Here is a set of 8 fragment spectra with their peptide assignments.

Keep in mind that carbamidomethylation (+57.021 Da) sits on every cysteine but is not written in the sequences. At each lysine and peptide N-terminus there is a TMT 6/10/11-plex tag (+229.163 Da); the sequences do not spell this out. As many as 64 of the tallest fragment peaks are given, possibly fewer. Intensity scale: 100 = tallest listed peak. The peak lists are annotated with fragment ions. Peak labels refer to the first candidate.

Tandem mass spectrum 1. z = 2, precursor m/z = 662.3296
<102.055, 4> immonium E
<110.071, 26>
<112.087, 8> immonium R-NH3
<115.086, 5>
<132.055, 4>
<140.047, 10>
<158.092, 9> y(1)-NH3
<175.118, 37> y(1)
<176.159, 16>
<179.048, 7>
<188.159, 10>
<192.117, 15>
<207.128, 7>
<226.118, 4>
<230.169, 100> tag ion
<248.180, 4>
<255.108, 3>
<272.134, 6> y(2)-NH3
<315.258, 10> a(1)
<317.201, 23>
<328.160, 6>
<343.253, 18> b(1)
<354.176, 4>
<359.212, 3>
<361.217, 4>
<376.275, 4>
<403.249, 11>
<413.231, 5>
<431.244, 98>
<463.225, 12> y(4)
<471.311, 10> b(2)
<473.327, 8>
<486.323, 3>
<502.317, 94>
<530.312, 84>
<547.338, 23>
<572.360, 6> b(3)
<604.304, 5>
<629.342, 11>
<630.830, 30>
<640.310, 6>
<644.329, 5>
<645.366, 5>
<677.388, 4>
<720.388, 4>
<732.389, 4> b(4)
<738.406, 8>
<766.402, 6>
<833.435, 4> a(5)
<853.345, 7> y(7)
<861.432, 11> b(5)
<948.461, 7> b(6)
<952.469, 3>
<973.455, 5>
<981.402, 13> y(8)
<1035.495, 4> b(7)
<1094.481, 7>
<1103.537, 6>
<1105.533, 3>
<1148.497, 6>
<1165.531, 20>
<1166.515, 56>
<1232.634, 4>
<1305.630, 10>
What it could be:
* LQTCESSNR | near certain, 99%
Error: -0.4 ppm
Intensity explained: 28%
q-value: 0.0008
Species: Nematostella vectensis

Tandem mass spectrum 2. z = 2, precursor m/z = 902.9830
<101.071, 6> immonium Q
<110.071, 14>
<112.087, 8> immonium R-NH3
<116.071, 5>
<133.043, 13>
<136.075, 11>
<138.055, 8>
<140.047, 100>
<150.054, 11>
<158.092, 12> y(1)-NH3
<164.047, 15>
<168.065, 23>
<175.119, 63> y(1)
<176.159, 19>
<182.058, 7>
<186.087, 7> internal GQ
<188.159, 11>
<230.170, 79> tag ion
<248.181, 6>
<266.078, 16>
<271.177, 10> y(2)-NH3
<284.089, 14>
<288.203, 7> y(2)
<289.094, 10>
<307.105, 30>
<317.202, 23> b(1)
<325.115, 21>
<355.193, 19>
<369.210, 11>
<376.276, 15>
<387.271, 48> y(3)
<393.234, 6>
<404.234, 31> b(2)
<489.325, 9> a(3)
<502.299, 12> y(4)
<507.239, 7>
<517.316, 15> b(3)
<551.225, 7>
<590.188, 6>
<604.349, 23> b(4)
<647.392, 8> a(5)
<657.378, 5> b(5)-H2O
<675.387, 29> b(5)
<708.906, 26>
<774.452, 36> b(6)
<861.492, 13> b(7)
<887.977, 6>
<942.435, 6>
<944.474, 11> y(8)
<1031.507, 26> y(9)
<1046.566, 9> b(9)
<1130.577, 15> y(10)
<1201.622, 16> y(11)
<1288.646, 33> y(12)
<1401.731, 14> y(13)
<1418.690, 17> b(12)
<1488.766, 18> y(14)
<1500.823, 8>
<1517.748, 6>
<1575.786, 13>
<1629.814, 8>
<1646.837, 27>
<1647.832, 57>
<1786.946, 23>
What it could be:
* SSLSAVSGQQEDVLR | near certain, 99%
Error: -0.8 ppm
Intensity explained: 51%
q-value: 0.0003
Species: Nematostella vectensis

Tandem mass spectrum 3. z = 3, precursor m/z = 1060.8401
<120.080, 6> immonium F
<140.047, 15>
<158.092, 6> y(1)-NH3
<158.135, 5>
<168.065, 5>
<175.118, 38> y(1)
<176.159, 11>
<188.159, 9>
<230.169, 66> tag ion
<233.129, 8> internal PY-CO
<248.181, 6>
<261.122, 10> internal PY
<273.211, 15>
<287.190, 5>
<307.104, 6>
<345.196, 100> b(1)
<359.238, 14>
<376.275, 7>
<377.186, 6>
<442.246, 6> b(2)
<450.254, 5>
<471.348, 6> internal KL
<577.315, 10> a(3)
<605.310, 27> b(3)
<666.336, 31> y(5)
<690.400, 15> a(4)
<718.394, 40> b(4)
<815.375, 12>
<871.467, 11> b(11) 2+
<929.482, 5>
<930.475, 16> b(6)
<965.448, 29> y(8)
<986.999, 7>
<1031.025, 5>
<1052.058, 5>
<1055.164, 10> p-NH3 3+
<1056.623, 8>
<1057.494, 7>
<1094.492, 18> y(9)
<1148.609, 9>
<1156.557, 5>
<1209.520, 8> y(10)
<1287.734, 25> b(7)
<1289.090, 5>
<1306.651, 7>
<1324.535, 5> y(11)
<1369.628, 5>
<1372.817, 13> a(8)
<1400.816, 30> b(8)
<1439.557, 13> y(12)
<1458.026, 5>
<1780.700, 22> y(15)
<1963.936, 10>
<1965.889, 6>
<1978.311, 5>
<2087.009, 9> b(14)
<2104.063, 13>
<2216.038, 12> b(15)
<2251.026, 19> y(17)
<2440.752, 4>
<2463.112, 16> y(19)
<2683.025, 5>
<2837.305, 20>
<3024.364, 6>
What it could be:
* DPYIPDKLPEDDDDEPSDLCAFR | near certain, 99%
Error: -0.8 ppm
Intensity explained: 70%
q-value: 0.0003
Species: Nematostella vectensis

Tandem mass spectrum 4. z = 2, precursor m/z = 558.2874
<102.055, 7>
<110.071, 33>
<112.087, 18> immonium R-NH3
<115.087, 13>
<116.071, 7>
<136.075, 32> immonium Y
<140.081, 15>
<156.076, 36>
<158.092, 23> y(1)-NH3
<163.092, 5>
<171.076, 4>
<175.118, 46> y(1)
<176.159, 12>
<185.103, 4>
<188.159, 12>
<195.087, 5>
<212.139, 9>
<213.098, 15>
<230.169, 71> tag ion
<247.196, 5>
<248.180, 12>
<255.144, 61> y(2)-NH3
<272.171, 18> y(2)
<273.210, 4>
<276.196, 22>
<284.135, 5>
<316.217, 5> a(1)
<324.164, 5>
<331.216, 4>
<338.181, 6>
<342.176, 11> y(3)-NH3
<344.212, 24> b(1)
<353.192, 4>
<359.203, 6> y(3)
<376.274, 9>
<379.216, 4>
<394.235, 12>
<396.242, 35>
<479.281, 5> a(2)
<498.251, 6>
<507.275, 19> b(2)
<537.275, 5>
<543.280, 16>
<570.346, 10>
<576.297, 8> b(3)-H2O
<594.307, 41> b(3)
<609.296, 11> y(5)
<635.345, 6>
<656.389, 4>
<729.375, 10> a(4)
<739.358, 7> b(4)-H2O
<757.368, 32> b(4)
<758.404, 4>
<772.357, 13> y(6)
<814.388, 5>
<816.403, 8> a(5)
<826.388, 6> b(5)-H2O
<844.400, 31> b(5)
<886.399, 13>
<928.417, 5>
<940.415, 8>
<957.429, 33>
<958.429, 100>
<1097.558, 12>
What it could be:
* NYSYSPR | near certain, 99%
Error: -0.7 ppm
Intensity explained: 49%
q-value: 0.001
Species: Nematostella vectensis

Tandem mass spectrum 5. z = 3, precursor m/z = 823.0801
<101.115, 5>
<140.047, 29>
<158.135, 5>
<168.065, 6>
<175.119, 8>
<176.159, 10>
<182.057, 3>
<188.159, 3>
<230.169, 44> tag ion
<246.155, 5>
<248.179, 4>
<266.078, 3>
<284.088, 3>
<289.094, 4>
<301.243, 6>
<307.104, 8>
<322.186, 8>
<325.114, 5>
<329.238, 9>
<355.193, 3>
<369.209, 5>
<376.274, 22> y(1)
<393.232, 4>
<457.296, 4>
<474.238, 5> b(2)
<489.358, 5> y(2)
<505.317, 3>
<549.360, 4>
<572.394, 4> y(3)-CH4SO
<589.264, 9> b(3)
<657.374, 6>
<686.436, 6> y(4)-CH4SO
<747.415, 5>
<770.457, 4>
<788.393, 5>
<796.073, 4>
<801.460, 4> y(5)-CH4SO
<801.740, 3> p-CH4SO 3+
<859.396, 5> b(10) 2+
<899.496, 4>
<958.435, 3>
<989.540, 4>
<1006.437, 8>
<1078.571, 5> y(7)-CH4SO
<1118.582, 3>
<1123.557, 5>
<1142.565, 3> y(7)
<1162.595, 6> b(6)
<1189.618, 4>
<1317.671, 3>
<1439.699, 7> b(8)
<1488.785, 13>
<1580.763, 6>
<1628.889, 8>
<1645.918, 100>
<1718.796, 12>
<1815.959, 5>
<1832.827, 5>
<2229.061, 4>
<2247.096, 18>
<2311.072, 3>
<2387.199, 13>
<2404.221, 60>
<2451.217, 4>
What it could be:
* EDDKSEYNYDNM[Oxidation]IK | very likely, 90%
Error: -0.3 ppm
Intensity explained: 22%
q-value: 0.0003
Species: Nematostella vectensis

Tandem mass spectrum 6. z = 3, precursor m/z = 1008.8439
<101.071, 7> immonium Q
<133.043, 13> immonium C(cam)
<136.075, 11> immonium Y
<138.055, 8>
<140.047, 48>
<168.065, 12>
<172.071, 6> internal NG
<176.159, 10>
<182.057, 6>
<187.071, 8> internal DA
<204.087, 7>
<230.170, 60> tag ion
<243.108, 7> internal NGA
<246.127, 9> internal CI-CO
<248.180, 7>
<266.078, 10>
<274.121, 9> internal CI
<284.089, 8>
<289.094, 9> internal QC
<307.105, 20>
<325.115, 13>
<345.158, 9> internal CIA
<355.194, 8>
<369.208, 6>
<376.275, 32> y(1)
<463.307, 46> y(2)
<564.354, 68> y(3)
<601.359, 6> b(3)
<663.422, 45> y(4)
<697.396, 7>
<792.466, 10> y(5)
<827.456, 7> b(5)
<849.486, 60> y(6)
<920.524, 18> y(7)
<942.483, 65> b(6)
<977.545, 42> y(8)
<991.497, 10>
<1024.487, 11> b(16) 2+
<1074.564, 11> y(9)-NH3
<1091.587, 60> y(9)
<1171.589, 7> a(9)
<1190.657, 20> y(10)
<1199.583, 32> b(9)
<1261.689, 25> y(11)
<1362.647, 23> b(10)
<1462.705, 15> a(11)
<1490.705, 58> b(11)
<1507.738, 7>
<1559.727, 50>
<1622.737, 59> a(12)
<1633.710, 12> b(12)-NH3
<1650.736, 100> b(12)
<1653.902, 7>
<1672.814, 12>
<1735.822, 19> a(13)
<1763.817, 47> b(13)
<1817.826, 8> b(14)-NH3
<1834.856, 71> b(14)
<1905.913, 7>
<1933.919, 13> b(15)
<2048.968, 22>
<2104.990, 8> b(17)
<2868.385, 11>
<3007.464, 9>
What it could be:
* NTRPEDAGEYQCIAVNGAGEVTSK | near certain, 99%
Error: +2.5 ppm
Intensity explained: 79%
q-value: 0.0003
Species: Nematostella vectensis

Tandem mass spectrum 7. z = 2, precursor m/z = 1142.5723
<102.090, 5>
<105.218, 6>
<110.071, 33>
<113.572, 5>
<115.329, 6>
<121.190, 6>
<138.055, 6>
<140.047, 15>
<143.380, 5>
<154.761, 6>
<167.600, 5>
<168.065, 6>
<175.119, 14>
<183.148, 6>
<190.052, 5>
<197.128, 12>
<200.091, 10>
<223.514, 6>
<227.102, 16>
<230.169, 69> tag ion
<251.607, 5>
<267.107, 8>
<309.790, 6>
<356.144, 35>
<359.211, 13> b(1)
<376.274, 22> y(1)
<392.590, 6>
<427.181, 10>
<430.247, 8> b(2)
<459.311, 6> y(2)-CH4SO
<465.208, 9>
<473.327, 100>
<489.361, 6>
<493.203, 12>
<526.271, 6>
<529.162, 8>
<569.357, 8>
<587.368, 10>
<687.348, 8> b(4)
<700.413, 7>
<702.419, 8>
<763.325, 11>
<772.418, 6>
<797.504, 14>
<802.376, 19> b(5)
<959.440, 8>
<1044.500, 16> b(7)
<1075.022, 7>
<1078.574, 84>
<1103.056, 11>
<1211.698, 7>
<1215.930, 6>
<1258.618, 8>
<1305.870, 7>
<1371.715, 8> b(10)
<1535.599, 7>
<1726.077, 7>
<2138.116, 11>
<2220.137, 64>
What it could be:
* EAQEDLETLLNM[Oxidation]EM[Oxidation]K | very likely, 90%
Error: -3.5 ppm
Intensity explained: 20%
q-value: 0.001
Species: Nematostella vectensis

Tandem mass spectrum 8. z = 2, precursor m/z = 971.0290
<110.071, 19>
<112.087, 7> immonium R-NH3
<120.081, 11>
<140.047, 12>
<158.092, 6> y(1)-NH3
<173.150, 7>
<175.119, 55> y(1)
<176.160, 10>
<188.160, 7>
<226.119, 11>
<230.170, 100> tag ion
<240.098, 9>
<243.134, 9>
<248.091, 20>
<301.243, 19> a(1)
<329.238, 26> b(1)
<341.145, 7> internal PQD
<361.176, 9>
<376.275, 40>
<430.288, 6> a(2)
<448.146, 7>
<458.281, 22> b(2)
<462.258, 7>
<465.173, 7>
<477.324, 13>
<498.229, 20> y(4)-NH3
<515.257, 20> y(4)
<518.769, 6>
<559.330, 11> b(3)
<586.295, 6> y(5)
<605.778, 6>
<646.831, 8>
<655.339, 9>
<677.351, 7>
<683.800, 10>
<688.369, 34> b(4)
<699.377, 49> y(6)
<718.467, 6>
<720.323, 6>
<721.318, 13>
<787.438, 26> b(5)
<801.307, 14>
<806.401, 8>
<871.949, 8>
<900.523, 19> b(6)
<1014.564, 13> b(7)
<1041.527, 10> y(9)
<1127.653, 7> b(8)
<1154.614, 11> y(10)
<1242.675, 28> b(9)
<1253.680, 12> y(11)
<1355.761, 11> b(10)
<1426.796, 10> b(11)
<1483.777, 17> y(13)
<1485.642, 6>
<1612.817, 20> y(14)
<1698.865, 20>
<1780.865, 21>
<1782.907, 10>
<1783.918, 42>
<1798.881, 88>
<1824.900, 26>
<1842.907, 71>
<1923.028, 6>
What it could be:
* VETEVINLDLAPQDR | near certain, 99%
Error: +0.9 ppm
Intensity explained: 49%
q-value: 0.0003
Species: Nematostella vectensis

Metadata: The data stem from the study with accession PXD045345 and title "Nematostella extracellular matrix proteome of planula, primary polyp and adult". The sample originates from Nematostella vectensis. Peptides were produced with trypsin as the protease. Spectrometer: Q Exactive.